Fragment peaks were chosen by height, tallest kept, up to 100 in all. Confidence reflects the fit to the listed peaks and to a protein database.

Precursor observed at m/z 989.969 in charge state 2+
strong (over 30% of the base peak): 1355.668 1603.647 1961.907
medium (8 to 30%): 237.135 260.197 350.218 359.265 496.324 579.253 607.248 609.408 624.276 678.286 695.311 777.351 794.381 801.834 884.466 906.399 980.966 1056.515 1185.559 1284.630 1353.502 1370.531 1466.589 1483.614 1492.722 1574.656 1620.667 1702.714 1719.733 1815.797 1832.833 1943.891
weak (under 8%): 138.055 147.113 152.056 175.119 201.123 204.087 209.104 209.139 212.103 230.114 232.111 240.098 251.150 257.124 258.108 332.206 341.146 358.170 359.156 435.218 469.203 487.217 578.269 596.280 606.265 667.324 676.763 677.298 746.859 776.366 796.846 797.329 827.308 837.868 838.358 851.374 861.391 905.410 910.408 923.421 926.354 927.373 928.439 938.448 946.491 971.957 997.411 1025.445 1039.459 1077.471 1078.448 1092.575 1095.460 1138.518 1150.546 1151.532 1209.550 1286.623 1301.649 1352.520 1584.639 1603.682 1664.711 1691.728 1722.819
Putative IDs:
#1 QQTQ(+0.98)HAVEGDC(+57.02)DIHVLK, 70%
#2 QQ(+0.98)TQHAVEGDC(+57.02)DIHVLK, 30%
These differ only in where the modification sits.
Taxon: Bos taurus
Neutral mass: 1977.923 Da
What each peak is (top candidate):
147.113: y1 +K
260.197: y2 +L
359.265: y3 +V
496.324: y4 +H
609.408: y5 +I
884.466: y7 +C(+57.02)D
1056.515: y9 +GD
1185.559: y10 +E
1284.630: y11 +V
1355.668: y12 +A
1492.722: y13 +H
746.859: y13++
1722.819: y15 +TQ(+0.98)
257.124: b2 +QQ
358.170: b3 +T
487.217: b4 +Q(+0.98)
624.276: b5 +H
695.311: b6 +A
794.381: b7 +V
923.421: b8 +E
1095.460: b10 +GD
1370.531: b12 +C(+57.02)D
1483.614: b13 +I
1620.667: b14 +H
1719.733: b15 +V
1832.833: b16 +L
240.098: b2-NH3
341.146: b3-NH3
469.203: b4-H2O
606.265: b5-H2O
607.248: b5-NH3
677.298: b6-H2O
678.286: b6-NH3
776.366: b7-H2O
777.351: b7-NH3
905.410: b8-H2O
906.399: b8-NH3
1077.471: b10-H2O
1078.448: b10-NH3
1352.520: b12-H2O
1353.502: b12-NH3
676.763: b12-H2O++
1466.589: b13-NH3
1603.647: b14-NH3
801.834: b14-H2O++
1702.714: b15-NH3
851.374: b15-H2O++
1815.797: b16-NH3
596.280: a5
980.966: precursor-H2O++
209.104: internal-HA
209.139: internal-HV-CO
212.103: internal-QT-H2O
230.114: internal-QT
237.135: internal-HV
251.150: internal-IH
350.218: internal-IHV
359.156: internal-QTQ(+0.98)

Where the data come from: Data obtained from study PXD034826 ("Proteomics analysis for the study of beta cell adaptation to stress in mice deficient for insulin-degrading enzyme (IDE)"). The biological material was derived from Mus musculus. Sample conditions: strain: NOD; material: pancreatic islets. The peptides result from digestion with trypsin. What were the spectra measured on? timsTOF. Multiply charged fragments may be listed at their singly charged m/z, since the data were charge-deconvoluted.